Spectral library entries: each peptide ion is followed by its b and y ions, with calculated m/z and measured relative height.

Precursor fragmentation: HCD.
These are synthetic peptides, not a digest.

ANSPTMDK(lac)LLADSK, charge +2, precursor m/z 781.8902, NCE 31
147.113,25.3 <y1>
186.087,100.0 <b2>
234.145,84.9 <y2>
273.119,42.2 <b3>
349.172,42.5 <y3>
370.172,3.6 <b4>
420.209,59.5 <y4>
423.750,0.7 <y7++>
471.220,5.2 <b5>
481.264,1.5 <y8++>
533.293,44.9 <y5>
546.784,1.7 <y9++>
572.289,2.3 <b10++>
597.308,8.2 <y10++>
607.808,1.1 <b11++>
645.834,77.2 <y11++>
689.350,21.0 <y12++>
717.287,2.8 <b7>
746.372,4.8 <y13++>
846.493,37.8 <y7>
917.403,3.4 <b8>
961.520,46.5 <y8>
1030.487,2.1 <b9>
1092.561,42.3 <y9>
1143.571,2.3 <b10>
1193.608,33.5 <y10>
1290.661,46.3 <y11>
1329.635,0.7 <b12>
1377.693,13.0 <y12>
1491.736,0.4 <y13>

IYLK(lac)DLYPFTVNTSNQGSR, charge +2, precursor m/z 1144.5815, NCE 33
175.119,2.1 <y1>
277.155,16.0 <b2>
319.172,2.2 <y3>
390.239,3.6 <b3>
447.231,1.3 <y4>
590.355,1.7 <b4>
648.306,2.3 <y6>
705.382,10.0 <b5>
749.354,2.7 <y7>
818.466,2.1 <b6>
863.397,9.0 <y8>
962.465,4.8 <y9>
1063.513,7.4 <y10>
1210.581,4.1 <y11>
1307.634,100.0 <y12>
1470.697,19.5 <y13>
1583.781,6.7 <y14>
1698.808,8.3 <y15>

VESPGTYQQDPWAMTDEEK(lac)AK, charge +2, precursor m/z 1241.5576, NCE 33
676.351,18.1 <y5>
892.426,21.0 <y7>
1023.466,40.1 <y8>
1094.503,40.3 <y9>
1280.583,27.5 <y10>
1377.635,100.0 <y11>
1492.662,24.2 <y12>

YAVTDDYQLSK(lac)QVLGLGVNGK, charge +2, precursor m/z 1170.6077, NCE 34
147.113,11.7 <y1>
204.134,21.8 <y2>
235.108,74.7 <b2>
318.177,69.3 <y3>
334.176,11.5 <b3>
417.246,15.7 <y4>
435.224,19.7 <b4>
474.267,67.0 <y5>
587.351,24.9 <y6>
644.373,100.0 <y7>
665.278,13.5 <b6>
757.457,61.7 <y8>
856.525,23.5 <y9>
984.584,9.8 <y10>
1184.700,16.8 <y11>
1271.732,24.2 <y12>
1384.816,10.8 <y13>

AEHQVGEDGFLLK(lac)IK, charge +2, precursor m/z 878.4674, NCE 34
147.113,47.9 <y1>
260.197,40.1 <y2>
338.146,94.0 <b3>
460.313,61.6 <y3>
466.204,100.0 <b4>
535.731,4.2 <b10++>
565.273,43.1 <b5>
573.397,37.9 <y4>
592.273,4.2 <b11++>
622.294,9.1 <b6>
686.481,16.6 <y5>
748.873,41.8 <b13++>
751.337,8.0 <b7>
778.428,23.5 <y13++>
805.415,7.3 <b14++>
833.549,4.3 <y6>
866.364,8.6 <b8>
890.571,27.2 <y7>
923.385,11.6 <b9>
1005.598,11.7 <y8>
1070.454,26.8 <b10>
1134.641,6.2 <y9>
1183.538,35.1 <b11>
1191.662,67.0 <y10>
1290.730,46.5 <y11>
1296.622,21.6 <b12>
1418.789,14.1 <y12>
1496.738,11.6 <b13>

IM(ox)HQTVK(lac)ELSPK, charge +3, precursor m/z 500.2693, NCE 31
147.113,33.4 <y1>
244.166,87.0 <y2>
261.127,3.8 <b2>
263.626,8.2 <b4++>
314.150,41.8 <b5++>
331.198,52.8 <y3>
363.684,2.8 <b6++>
387.224,10.1 <y6++>
398.186,20.7 <b3>
436.758,2.6 <y7++>
444.282,44.4 <y4>
463.742,6.6 <b7++>
526.244,7.7 <b4>
528.263,18.0 <b8++>
551.311,1.0 <y9++>
573.324,68.7 <y5>
619.841,10.7 <y10++>
627.292,42.8 <b5>
693.358,18.0 <y11++>
726.360,35.9 <b6>
773.440,100.0 <y6>
872.509,6.9 <y7>
973.556,5.9 <y8>
1055.519,2.9 <b8>
1101.615,1.9 <y9>
1238.674,1.6 <y10>

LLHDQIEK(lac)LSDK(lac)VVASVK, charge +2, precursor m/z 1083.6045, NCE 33
147.113,45.1 <y1>
227.175,8.7 <b2>
246.181,24.0 <y2>
333.213,56.8 <y3>
364.234,82.3 <b3>
404.250,100.0 <y4>
479.261,61.4 <b4>
503.319,76.6 <y5>
602.387,20.8 <y6>
607.320,89.0 <b5>
720.404,61.0 <b6>
782.914,15.3 <b12++>
802.503,30.5 <y7>
832.449,11.1 <b13++>
849.446,45.5 <b7>
917.530,22.9 <y8>
970.520,68.8 <y16++>
1004.562,75.6 <y9>
1027.062,11.6 <y17++>
1049.563,61.9 <b8>
1117.646,52.2 <y10>
1162.647,74.2 <b9>
1249.679,25.6 <b10>
1317.762,42.8 <y11>
1364.706,41.9 <b11>
1446.805,73.3 <y12>
1559.889,36.6 <y13>
1564.822,26.5 <b12>
1663.890,36.5 <b13>
1687.948,27.8 <y14>
1762.958,17.5 <b14>
1802.975,39.6 <y15>

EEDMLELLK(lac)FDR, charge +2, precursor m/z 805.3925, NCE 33
175.119,41.8 <y1>
259.092,8.7 <b2>
290.146,10.5 <y2>
374.119,34.6 <b3>
437.214,26.8 <y3>
505.160,4.3 <b4>
618.244,3.9 <b5>
637.330,45.0 <y4>
747.287,3.9 <b6>
750.414,50.1 <y5>
863.499,63.5 <y6>
992.541,100.0 <y7>
1105.625,59.0 <y8>
1236.666,17.6 <y9>
1351.693,30.3 <y10>

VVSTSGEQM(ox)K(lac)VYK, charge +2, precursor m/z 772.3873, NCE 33
147.113,40.0 <y1>
199.144,100.0 <b2>
286.176,27.5 <b3>
310.176,68.4 <y2>
409.245,21.9 <y3>
609.361,18.0 <y4>
756.396,16.6 <y5>
884.455,22.1 <y6>
1013.497,13.8 <y7>
1070.519,45.7 <y8>
1157.551,53.6 <y9>
1258.598,14.7 <y10>
1345.630,63.0 <y11>

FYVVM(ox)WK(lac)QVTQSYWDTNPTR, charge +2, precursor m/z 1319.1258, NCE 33
175.119,46.6 <y1>
509.276,100.0 <b4>
1170.565,42.3 <b8>
1934.915,55.2 <b14>

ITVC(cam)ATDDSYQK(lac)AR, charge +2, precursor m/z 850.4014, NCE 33
175.119,34.2 <y1>
215.139,22.0 <b2>
246.156,10.4 <y2>
314.207,5.3 <b3>
446.272,16.8 <y3>
574.331,11.2 <y4>
646.323,5.2 <b6>
737.394,9.0 <y5>
824.426,46.9 <y6>
939.453,41.6 <y7>
1054.480,49.5 <y8>
1155.528,100.0 <y9>
1226.565,94.1 <y10>